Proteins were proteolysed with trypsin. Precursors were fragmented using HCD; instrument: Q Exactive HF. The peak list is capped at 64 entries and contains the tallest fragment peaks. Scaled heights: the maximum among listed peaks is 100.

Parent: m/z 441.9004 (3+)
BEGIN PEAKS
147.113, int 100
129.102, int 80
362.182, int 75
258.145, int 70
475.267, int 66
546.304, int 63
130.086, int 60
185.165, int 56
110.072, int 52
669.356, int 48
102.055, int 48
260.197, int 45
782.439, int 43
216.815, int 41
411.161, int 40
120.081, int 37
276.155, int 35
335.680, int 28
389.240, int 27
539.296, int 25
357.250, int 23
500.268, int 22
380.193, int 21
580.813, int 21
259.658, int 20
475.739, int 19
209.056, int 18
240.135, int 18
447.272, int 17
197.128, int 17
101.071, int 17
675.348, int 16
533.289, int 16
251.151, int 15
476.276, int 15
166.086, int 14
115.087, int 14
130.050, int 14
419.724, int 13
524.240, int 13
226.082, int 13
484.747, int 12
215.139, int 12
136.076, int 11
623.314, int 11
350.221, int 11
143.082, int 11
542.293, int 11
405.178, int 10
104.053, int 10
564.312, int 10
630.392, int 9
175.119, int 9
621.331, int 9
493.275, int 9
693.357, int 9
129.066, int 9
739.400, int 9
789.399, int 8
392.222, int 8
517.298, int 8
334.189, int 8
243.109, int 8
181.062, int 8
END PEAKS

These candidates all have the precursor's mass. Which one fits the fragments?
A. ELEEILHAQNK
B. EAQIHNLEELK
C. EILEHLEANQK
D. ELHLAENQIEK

D, i.e. ELHLAENQIEK.

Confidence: confident
Assigned peaks: 147.113 -> y1+; 129.102 -> y1-H2O+; 362.182 -> b3-H2O+; 258.145 -> y2-H2O+; 475.267 -> b4-H2O+; 546.304 -> b5-H2O+; 130.086 -> y1-NH3+; 110.072 -> immonium H; 102.055 -> a1+; 276.155 -> y2+; 389.240 -> y3+; 500.268 -> y4-NH3+; 380.193 -> b3+; 101.071 -> immonium Q; 675.348 -> b6-H2O+; 251.151 -> internal LH; 215.139 -> a2+; 564.312 -> b5+; 493.275 -> b4+; 693.357 -> b6+; 517.298 -> y4+; 243.109 -> internal NQ